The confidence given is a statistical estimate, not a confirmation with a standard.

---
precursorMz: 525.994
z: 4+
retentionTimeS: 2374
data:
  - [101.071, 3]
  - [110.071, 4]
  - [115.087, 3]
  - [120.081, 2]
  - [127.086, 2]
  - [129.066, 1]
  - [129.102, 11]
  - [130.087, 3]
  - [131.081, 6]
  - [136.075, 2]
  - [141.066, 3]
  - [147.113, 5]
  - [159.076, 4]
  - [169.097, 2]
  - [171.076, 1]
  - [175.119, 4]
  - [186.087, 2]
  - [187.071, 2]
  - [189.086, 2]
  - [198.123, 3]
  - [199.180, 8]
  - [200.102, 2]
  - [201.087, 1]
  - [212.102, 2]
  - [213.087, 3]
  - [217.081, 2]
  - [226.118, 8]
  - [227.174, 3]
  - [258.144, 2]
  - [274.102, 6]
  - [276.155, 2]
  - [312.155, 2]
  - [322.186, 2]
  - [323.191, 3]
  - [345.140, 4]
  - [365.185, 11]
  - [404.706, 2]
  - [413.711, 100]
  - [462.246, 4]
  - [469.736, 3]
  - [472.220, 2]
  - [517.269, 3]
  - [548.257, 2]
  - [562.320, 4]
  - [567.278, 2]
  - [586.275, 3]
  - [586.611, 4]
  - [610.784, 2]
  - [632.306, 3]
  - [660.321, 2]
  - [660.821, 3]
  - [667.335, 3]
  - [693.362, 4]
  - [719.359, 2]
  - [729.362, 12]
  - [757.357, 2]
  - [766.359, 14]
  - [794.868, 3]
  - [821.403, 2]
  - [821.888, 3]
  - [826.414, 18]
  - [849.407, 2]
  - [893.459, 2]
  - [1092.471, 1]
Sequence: (+57.02)-TDAPQPDVKDEEGKEEEK
Reliability: 80%
Next best: TD(+57.02)APQPDVKDEEGKEEEK, 5%
Positional isomers that this scan does not fully resolve.
Protein: Calnexin (Canx, P35564) | Protein positions: 518-535
What each peak is, taking the likeliest candidate: immonium Q 101.071, y1-H2O 129.102, y1-NH3 130.087, a1 131.081, y1 147.113, b1 159.076, y2-H2O 258.144, b2 274.102, y2 276.155, b3 345.140, y15+++ 586.275, y15+++ M+1 586.611, y10++ 610.784, y11++ 660.321, y11++ M+1 660.821, y6 719.359, y13-H2O++ 757.357, y13++ 766.359, y14-NH3++ 821.888, y9 1092.471

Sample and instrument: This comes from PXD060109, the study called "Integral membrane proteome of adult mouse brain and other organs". Organism(s): Mus musculus. Experimental condition: genotype: wild type; material: bladder; extract: integral membrane fraction (carbonate-extracted); time: adult. Enzyme used for proteolysis: trypsin.